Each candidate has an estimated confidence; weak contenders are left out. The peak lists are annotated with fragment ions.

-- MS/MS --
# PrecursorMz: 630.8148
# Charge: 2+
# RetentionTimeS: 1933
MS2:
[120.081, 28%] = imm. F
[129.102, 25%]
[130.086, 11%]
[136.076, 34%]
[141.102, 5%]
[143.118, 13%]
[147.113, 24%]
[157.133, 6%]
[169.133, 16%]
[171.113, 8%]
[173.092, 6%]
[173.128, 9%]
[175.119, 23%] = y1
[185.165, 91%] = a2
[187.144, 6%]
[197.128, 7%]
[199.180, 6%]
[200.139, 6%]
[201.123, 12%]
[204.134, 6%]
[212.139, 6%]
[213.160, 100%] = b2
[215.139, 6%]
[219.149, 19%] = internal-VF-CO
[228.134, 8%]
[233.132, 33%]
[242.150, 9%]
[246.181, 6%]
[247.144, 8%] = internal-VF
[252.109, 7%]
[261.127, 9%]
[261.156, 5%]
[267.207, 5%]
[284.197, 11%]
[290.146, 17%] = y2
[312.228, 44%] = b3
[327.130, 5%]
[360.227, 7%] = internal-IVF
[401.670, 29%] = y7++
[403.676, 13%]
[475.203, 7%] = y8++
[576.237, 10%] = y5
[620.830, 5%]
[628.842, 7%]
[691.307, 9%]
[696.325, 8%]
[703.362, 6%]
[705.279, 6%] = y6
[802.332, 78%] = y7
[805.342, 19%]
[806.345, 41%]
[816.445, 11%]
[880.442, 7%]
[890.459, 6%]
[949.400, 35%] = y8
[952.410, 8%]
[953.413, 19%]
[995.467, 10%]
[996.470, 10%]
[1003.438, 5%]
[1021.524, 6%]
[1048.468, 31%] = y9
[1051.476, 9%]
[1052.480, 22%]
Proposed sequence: VIVFPEGNDDR (0.99)
Precursor mass error: +0.3 ppm

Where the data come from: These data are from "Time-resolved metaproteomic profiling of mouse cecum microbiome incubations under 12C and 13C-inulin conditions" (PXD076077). Cleavage enzyme: trypsin. Run on Orbitrap Fusion, fragmented with HCD.